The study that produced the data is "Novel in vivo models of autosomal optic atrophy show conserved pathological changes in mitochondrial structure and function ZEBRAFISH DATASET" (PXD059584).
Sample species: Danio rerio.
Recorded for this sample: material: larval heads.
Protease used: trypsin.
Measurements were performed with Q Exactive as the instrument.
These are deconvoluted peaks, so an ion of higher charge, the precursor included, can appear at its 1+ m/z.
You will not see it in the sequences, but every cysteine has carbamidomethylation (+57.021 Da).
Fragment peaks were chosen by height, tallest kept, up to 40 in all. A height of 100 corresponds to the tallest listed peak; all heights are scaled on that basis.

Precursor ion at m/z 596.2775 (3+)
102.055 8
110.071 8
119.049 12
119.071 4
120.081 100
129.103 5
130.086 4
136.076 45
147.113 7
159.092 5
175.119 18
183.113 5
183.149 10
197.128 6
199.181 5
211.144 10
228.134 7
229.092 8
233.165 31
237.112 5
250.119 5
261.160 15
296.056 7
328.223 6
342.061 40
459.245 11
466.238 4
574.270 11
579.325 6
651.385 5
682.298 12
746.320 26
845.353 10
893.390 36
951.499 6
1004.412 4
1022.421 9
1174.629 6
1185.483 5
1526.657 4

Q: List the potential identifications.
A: FLLNNYEFGDDFHR
ID confidence: confident
Other candidates: -

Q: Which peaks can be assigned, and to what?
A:
102.055 immonium E
110.071 immonium H
120.081 immonium F
136.076 immonium Y
175.119 y1
228.134 int LN
229.092 int NN
233.165 a2
261.160 b2
459.245 y3
574.270 y4
746.320 y6
893.390 y7
1004.412 y8-H2O
1022.421 y8
1185.483 y9
1526.657 y12

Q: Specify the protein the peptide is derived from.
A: SRP receptor subunit alpha (srpra, E7EZW6), residues 108 to 121.

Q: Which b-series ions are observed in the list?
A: b2.

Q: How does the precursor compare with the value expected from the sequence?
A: Taking 596.2776 as the calculated m/z, the error equals -0.2 ppm.